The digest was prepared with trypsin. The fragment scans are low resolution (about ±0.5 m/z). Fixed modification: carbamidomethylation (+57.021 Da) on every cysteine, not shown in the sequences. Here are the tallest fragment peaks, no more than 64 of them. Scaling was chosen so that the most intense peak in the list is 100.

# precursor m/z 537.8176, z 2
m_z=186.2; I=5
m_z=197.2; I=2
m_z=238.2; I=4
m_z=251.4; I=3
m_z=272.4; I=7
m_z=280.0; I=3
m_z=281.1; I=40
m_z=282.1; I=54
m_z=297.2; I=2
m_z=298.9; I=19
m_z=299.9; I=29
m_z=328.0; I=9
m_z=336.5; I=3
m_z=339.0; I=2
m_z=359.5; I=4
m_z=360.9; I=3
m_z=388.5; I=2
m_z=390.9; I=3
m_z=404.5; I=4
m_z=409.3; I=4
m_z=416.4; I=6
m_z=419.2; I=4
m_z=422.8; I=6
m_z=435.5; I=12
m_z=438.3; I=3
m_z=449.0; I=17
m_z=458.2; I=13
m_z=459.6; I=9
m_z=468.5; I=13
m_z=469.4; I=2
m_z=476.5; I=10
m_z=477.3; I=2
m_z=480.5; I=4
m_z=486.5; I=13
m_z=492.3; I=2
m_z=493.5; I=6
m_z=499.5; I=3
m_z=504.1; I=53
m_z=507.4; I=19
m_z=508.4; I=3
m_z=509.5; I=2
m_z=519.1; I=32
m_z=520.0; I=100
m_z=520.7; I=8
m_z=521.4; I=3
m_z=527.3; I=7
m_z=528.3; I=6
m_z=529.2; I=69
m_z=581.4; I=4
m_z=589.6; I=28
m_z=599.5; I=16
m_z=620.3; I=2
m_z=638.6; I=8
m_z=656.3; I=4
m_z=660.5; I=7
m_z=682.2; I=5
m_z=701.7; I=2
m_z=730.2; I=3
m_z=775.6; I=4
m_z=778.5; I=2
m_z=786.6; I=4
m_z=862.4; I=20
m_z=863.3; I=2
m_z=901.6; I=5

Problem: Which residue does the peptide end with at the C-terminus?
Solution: R (arginine).

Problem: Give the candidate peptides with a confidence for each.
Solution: VLSSVLGFPR [firm]

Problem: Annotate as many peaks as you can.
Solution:
529.2,parent-H2O^2+
589.6,y(5)
599.5,b(6)
468.5,b(5)-H2O
486.5,b(5)
476.5,y(4)
638.6,b(7)-H2O
469.4,b(5)-H2O isotope
477.3,y(4) isotope

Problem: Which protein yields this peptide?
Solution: 5-methyltetrahydropteroyltriglutamate--homocysteine S-methyltransferase (M408DRAFT_67761, A0A0C3AYI7), residues 2 to 11.

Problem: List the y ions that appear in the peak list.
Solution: y4 and y5.

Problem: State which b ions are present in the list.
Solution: b5 and b6.